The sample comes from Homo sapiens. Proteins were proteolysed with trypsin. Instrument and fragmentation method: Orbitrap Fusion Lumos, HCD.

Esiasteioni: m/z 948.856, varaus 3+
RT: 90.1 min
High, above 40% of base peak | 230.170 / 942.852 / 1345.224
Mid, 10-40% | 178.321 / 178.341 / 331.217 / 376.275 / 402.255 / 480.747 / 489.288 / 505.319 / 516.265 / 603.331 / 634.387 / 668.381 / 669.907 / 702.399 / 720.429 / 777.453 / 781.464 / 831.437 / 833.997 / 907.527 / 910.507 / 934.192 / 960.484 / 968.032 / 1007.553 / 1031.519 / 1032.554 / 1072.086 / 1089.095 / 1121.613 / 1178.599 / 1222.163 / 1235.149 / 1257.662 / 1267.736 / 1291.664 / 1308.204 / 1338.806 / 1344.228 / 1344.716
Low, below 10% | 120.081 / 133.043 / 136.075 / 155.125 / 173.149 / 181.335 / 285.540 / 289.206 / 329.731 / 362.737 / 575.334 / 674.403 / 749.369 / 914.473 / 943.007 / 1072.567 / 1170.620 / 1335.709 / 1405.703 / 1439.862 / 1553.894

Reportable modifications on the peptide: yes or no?
Affirmative: a TMT 6/10/11-plex tag on the N-terminus, a TMT 6/10/11-plex tag on K14 and a TMT 6/10/11-plex tag on K19.

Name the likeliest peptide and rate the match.
[TMT6plex]-TASNVEEAFINTAK[TMT6plex]EIYEK[TMT6plex] 99%

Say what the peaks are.
120.08 (immonium F), 136.08 (immonium Y), 230.17 (intact tag), 331.22 (b1), 376.28 (y1), 402.26 (b2), 489.29 (b3), 505.32 (y2), 575.33 (a4), 603.33 (b4), 634.39 (y6^2), 668.38 (y3), 669.91 (y7^2), 674.40 (a5), 702.40 (b5), 720.43 (y8^2), 777.45 (y9^2), 781.46 (y4), 831.44 (b6), 834.00 (y10^2), 907.53 (y11^2), 910.51 (y5), 942.85 (precursor-18^3), 960.48 (b7), 968.03 (b14^2), 1007.55 (y13^2), 1031.52 (b8), 1032.55 (b15^2), 1072.09 (y14^2), 1089.10 (b16^2), 1121.61 (y15^2), 1170.62 (b17^2), 1178.60 (b9), 1222.16 (y17^2), 1235.15 (b18^2), 1257.66 (y18^2), 1291.66 (b10), 1338.81 (y7), 1405.70 (b11), 1439.86 (y8), 1553.89 (y9)